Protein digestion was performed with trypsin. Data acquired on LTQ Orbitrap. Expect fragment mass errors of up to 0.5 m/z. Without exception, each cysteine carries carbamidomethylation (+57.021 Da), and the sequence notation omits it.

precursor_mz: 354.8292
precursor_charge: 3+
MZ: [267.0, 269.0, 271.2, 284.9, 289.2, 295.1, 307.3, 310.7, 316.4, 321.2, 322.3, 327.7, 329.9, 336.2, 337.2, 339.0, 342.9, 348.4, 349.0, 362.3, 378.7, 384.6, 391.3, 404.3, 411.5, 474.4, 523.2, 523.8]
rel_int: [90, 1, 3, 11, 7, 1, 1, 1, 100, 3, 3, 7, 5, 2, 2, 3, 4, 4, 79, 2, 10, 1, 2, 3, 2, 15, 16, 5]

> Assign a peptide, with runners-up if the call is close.
QLS(+79.97)IHDNR
Match confidence: almost certain, 99%
Competing matches: none found

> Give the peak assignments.
349.0 = parent-H2O(3+), 523.2 = y4-H2O, 378.7 = b6-H2O(2+), 327.7 = y5(2+), 289.2 = y2, 339.0 = b6-H3PO4(2+), 404.3 = y3, 362.3 = y6-H3PO4(2+)

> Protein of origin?
Dynamin-2A (DRP2A, Q9SE83), residues 814 to 821 (not unique: other genes encoding it, 8).